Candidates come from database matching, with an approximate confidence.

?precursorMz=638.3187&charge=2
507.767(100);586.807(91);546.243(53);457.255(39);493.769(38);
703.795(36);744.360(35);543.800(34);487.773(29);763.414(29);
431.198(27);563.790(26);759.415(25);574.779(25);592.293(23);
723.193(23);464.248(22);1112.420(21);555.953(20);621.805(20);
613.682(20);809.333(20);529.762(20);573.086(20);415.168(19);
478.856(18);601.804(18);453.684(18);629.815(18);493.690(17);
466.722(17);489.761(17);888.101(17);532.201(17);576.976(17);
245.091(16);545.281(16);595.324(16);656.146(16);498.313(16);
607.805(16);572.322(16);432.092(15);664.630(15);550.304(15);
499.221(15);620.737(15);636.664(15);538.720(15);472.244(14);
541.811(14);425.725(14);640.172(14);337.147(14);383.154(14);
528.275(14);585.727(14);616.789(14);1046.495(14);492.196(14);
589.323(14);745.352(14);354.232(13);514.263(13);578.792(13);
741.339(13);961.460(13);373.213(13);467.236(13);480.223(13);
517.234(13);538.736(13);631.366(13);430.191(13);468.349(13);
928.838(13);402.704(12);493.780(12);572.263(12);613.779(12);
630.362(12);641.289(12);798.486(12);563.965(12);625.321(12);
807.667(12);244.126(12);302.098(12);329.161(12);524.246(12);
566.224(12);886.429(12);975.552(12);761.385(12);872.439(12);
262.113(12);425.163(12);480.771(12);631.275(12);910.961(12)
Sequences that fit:
#1 GEDKSNIKAAWG | near certain
Calculated monoisotopic mass: 1274.6255 Da
Mass error: -2.1 ppm
Cleavages seen: 9 of 11
Measured neutral mass: 1274.623 Da
Order taken from the database: G1-E2, W11-G12
Ion assignments: b3 302.098, b4 430.191, b9^2+ 472.244, y9^2+ 487.773, b5-H2O 499.221, b10^2+ 507.767, b5 517.234, y10^2+ 545.281, b11-NH3^2+ 592.293, p-NH3^2+ 629.815, b6 631.275, b7 744.360, y7 759.415, b8 872.439

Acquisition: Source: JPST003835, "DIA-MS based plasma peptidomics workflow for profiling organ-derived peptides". The material is from Mus musculus. Sample details: material: pancreas; extract: endogenous peptide extract. The experiment did not involve protease digestion of the sample. Acquired on timsTOF HT.